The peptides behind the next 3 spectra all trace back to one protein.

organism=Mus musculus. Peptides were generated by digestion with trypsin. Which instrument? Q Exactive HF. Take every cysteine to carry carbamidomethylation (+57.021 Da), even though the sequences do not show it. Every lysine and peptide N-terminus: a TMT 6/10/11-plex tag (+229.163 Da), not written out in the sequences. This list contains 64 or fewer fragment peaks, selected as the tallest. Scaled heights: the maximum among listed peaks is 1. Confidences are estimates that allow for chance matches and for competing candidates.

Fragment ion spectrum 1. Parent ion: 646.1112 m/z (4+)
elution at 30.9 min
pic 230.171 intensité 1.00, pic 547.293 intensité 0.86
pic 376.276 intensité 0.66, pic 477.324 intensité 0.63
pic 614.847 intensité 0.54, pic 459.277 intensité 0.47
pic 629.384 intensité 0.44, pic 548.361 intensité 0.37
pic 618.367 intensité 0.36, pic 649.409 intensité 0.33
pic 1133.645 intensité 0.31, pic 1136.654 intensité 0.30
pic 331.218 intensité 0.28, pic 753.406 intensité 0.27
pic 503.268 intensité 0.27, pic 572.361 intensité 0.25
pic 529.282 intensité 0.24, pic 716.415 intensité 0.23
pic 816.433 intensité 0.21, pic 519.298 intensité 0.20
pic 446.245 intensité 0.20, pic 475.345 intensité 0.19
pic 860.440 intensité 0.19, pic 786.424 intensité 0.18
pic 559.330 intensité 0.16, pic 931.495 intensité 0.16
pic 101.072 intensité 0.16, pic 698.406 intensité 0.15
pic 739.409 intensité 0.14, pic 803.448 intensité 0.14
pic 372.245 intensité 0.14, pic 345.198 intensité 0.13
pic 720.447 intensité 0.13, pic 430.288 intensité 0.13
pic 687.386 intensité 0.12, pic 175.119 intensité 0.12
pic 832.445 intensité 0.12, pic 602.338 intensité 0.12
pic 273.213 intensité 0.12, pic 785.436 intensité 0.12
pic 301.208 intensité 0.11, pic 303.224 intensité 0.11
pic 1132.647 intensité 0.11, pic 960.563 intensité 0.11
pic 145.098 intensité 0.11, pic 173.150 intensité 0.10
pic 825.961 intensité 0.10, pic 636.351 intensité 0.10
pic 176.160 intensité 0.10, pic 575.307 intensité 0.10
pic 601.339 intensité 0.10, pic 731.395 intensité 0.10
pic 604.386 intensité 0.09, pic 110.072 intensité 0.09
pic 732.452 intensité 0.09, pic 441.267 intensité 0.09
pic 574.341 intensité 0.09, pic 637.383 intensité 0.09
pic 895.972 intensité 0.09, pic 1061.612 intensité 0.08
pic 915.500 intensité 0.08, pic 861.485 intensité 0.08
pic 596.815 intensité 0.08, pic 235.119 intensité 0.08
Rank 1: AASLGSSQPSRPHVGEAATATK, probability 99%
Assignments:
pic 230.171 intensité 1.00 = cleaved tag, pic 547.293 intensité 0.86 = ?
pic 376.276 intensité 0.66 = y1, pic 477.324 intensité 0.63 = y2
pic 614.847 intensité 0.54 = ?, pic 459.277 intensité 0.47 = b3
pic 629.384 intensité 0.44 = b5, pic 548.361 intensité 0.37 = y3
pic 618.367 intensité 0.36 = ?, pic 649.409 intensité 0.33 = y4
pic 1133.645 intensité 0.31 = ?, pic 1136.654 intensité 0.30 = ?
pic 331.218 intensité 0.28 = ?, pic 753.406 intensité 0.27 = b13++
pic 503.268 intensité 0.27 = ?, pic 572.361 intensité 0.25 = b4
pic 529.282 intensité 0.24 = ?, pic 716.415 intensité 0.23 = b6
pic 816.433 intensité 0.21 = ?, pic 519.298 intensité 0.20 = ?
pic 446.245 intensité 0.20 = ?, pic 475.345 intensité 0.19 = ?
pic 860.440 intensité 0.19 = ?, pic 786.424 intensité 0.18 = ?
pic 559.330 intensité 0.16 = ?, pic 931.495 intensité 0.16 = ?
pic 101.072 intensité 0.16 = Imm-Q, pic 698.406 intensité 0.15 = b6-H2O
pic 739.409 intensité 0.14 = ?, pic 803.448 intensité 0.14 = b7
pic 372.245 intensité 0.14 = b2, pic 345.198 intensité 0.13 = ?
pic 720.447 intensité 0.13 = y5, pic 430.288 intensité 0.13 = ?
pic 687.386 intensité 0.12 = ?, pic 175.119 intensité 0.12 = ?
pic 832.445 intensité 0.12 = ?, pic 602.338 intensité 0.12 = ?
pic 273.213 intensité 0.12 = a1, pic 785.436 intensité 0.12 = b7-H2O
pic 301.208 intensité 0.11 = b1, pic 303.224 intensité 0.11 = ?
pic 1132.647 intensité 0.11 = ?, pic 960.563 intensité 0.11 = ?
pic 145.098 intensité 0.11 = ?, pic 173.150 intensité 0.10 = ?
pic 825.961 intensité 0.10 = y14++, pic 636.351 intensité 0.10 = b11++
pic 176.160 intensité 0.10 = ?, pic 575.307 intensité 0.10 = int PSRPH
pic 601.339 intensité 0.10 = ?, pic 731.395 intensité 0.10 = ?
pic 604.386 intensité 0.09 = ?, pic 110.072 intensité 0.09 = Imm-H
pic 732.452 intensité 0.09 = ?, pic 441.267 intensité 0.09 = b3-H2O
pic 574.341 intensité 0.09 = ?, pic 637.383 intensité 0.09 = ?
pic 895.972 intensité 0.09 = b16++, pic 1061.612 intensité 0.08 = ?
pic 915.500 intensité 0.08 = ?, pic 861.485 intensité 0.08 = ?
pic 596.815 intensité 0.08 = ?, pic 235.119 intensité 0.08 = ?
Likely interfering peptide: TVEQEVK (2+, m/z 645.89): 430.288 b2, 475.345 y2, 559.330 b3, 604.386 y3, 687.386 b4, 816.433 b5, 861.485 y5, 915.500 b6, 960.563 y6

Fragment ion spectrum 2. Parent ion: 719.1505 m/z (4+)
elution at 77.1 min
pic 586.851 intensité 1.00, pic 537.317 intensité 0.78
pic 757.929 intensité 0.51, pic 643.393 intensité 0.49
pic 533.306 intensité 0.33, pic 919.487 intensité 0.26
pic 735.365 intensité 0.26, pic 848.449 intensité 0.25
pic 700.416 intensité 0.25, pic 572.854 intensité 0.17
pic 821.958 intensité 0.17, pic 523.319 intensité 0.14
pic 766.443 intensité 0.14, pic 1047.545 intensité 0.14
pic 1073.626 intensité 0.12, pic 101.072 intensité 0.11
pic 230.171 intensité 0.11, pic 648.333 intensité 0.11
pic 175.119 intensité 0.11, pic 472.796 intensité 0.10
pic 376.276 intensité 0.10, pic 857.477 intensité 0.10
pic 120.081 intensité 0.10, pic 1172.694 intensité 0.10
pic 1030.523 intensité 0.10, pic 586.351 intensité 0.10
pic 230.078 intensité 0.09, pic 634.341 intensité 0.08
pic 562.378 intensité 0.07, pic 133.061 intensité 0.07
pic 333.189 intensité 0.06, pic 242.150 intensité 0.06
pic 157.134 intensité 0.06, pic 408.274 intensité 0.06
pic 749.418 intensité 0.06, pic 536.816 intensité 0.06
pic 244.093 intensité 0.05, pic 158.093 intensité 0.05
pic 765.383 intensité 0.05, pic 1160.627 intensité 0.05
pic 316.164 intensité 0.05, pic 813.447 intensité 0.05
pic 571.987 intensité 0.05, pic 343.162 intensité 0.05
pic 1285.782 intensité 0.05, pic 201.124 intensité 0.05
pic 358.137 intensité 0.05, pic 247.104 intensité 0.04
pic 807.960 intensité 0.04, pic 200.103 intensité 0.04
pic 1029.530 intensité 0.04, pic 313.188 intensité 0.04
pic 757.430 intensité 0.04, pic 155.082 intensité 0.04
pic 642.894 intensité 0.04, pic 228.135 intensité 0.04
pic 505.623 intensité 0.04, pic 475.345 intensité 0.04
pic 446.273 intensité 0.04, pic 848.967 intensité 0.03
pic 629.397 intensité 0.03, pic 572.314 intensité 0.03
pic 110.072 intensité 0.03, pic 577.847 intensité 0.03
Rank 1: KVEEEVINDQALQALSDSLGTR, probability 99%
Assignments:
pic 586.851 intensité 1.00 = b6++, pic 537.317 intensité 0.78 = b5++
pic 757.929 intensité 0.51 = b9++, pic 643.393 intensité 0.49 = b7++
pic 533.306 intensité 0.33 = y5, pic 919.487 intensité 0.26 = y9
pic 735.365 intensité 0.26 = y7, pic 848.449 intensité 0.25 = y8
pic 700.416 intensité 0.25 = b8++, pic 572.854 intensité 0.17 = ?
pic 821.958 intensité 0.17 = b10++, pic 523.319 intensité 0.14 = ?
pic 766.443 intensité 0.14 = ?, pic 1047.545 intensité 0.14 = y10
pic 1073.626 intensité 0.12 = b5, pic 101.072 intensité 0.11 = Imm-Q
pic 230.171 intensité 0.11 = cleaved tag, pic 648.333 intensité 0.11 = y6
pic 175.119 intensité 0.11 = y1, pic 472.796 intensité 0.10 = b4++
pic 376.276 intensité 0.10 = ?, pic 857.477 intensité 0.10 = b11++
pic 120.081 intensité 0.10 = ?, pic 1172.694 intensité 0.10 = b6
pic 1030.523 intensité 0.10 = y10-NH3, pic 586.351 intensité 0.10 = ?
pic 230.078 intensité 0.09 = int ND, pic 634.341 intensité 0.08 = ?
pic 562.378 intensité 0.07 = ?, pic 133.061 intensité 0.07 = ?
pic 333.189 intensité 0.06 = y3, pic 242.150 intensité 0.06 = int LQ
pic 157.134 intensité 0.06 = ?, pic 408.274 intensité 0.06 = b3++
pic 749.418 intensité 0.06 = b9-NH3++, pic 536.816 intensité 0.06 = ?
pic 244.093 intensité 0.05 = int DQ, pic 158.093 intensité 0.05 = y1-NH3
pic 765.383 intensité 0.05 = ?, pic 1160.627 intensité 0.05 = y11
pic 316.164 intensité 0.05 = y3-NH3, pic 813.447 intensité 0.05 = b10-NH3++
pic 571.987 intensité 0.05 = ?, pic 343.162 intensité 0.05 = int IND
pic 1285.782 intensité 0.05 = b7, pic 201.124 intensité 0.05 = int LS
pic 358.137 intensité 0.05 = int NDQ, pic 247.104 intensité 0.04 = ?
pic 807.960 intensité 0.04 = ?, pic 200.103 intensité 0.04 = int QA
pic 1029.530 intensité 0.04 = y10-H2O, pic 313.188 intensité 0.04 = int QAL
pic 757.430 intensité 0.04 = ?, pic 155.082 intensité 0.04 = ?
pic 642.894 intensité 0.04 = ?, pic 228.135 intensité 0.04 = int IN
pic 505.623 intensité 0.04 = ?, pic 475.345 intensité 0.04 = ?
pic 446.273 intensité 0.04 = y4, pic 848.967 intensité 0.03 = b11-NH3++
pic 629.397 intensité 0.03 = ?, pic 572.314 intensité 0.03 = ?
pic 110.072 intensité 0.03 = ?, pic 577.847 intensité 0.03 = b6-H2O++

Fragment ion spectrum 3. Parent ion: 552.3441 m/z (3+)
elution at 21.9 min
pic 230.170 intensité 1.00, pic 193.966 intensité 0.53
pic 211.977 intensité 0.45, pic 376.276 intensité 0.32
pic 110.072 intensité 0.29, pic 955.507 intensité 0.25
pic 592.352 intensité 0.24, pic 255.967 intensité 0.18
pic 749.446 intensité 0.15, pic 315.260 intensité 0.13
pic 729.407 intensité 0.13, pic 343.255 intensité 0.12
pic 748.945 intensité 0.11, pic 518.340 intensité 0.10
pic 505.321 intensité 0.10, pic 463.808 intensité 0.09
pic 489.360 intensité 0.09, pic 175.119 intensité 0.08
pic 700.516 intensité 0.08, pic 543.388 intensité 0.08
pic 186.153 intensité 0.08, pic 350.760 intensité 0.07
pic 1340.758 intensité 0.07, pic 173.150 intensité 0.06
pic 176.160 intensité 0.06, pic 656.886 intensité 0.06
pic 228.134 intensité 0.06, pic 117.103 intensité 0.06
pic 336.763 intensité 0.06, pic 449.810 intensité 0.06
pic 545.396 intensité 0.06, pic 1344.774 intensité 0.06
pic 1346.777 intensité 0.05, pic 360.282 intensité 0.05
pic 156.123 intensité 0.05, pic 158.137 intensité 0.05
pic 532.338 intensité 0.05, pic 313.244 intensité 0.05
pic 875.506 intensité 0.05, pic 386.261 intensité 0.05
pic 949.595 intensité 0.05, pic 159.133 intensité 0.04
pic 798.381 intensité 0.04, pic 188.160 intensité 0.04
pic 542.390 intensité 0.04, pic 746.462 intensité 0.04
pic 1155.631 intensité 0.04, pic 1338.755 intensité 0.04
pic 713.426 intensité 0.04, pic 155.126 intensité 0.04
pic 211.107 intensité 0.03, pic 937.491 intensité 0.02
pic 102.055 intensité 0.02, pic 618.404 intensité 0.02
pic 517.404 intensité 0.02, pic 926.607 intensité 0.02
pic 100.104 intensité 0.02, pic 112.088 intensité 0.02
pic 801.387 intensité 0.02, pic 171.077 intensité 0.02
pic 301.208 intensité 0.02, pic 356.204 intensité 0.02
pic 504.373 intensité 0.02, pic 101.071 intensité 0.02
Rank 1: IKPEHSEK, probability 99%
Assignments:
pic 230.170 intensité 1.00 = cleaved tag, pic 193.966 intensité 0.53 = ?
pic 211.977 intensité 0.45 = ?, pic 376.276 intensité 0.32 = y1
pic 110.072 intensité 0.29 = Imm-H, pic 955.507 intensité 0.25 = y6
pic 592.352 intensité 0.24 = y3, pic 255.967 intensité 0.18 = ?
pic 749.446 intensité 0.15 = ?, pic 315.260 intensité 0.13 = a1
pic 729.407 intensité 0.13 = y4, pic 343.255 intensité 0.12 = b1
pic 748.945 intensité 0.11 = ?, pic 518.340 intensité 0.10 = ?
pic 505.321 intensité 0.10 = y2, pic 463.808 intensité 0.09 = b4++
pic 489.360 intensité 0.09 = ?, pic 175.119 intensité 0.08 = ?
pic 700.516 intensité 0.08 = b2, pic 543.388 intensité 0.08 = ?
pic 186.153 intensité 0.08 = ?, pic 350.760 intensité 0.07 = b2++
pic 1340.758 intensité 0.07 = ?, pic 173.150 intensité 0.06 = ?
pic 176.160 intensité 0.06 = ?, pic 656.886 intensité 0.06 = y7++
pic 228.134 intensité 0.06 = ?, pic 117.103 intensité 0.06 = ?
pic 336.763 intensité 0.06 = ?, pic 449.810 intensité 0.06 = ?
pic 545.396 intensité 0.06 = ?, pic 1344.774 intensité 0.06 = ?
pic 1346.777 intensité 0.05 = ?, pic 360.282 intensité 0.05 = ?
pic 156.123 intensité 0.05 = ?, pic 158.137 intensité 0.05 = ?
pic 532.338 intensité 0.05 = b5++, pic 313.244 intensité 0.05 = ?
pic 875.506 intensité 0.05 = ?, pic 386.261 intensité 0.05 = ?
pic 949.595 intensité 0.05 = ?, pic 159.133 intensité 0.04 = ?
pic 798.381 intensité 0.04 = ?, pic 188.160 intensité 0.04 = ?
pic 542.390 intensité 0.04 = ?, pic 746.462 intensité 0.04 = ?
pic 1155.631 intensité 0.04 = ?, pic 1338.755 intensité 0.04 = ?
pic 713.426 intensité 0.04 = ?, pic 155.126 intensité 0.04 = ?
pic 211.107 intensité 0.03 = ?, pic 937.491 intensité 0.02 = y6-H2O
pic 102.055 intensité 0.02 = Imm-E, pic 618.404 intensité 0.02 = ?
pic 517.404 intensité 0.02 = ?, pic 926.607 intensité 0.02 = b4
pic 100.104 intensité 0.02 = ?, pic 112.088 intensité 0.02 = ?
pic 801.387 intensité 0.02 = ?, pic 171.077 intensité 0.02 = ?
pic 301.208 intensité 0.02 = ?, pic 356.204 intensité 0.02 = y4-H2O++
pic 504.373 intensité 0.02 = ?, pic 101.071 intensité 0.02 = ?

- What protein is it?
  Calpastatin (Cast, P51125).

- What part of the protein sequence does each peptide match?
  AASLGSSQPSRPHVGEAATATK (49-70), KVEEEVINDQALQALSDSLGTR (360-381), IKPEHSEK (677-684).

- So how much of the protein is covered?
  52 of its 788 residues (7%).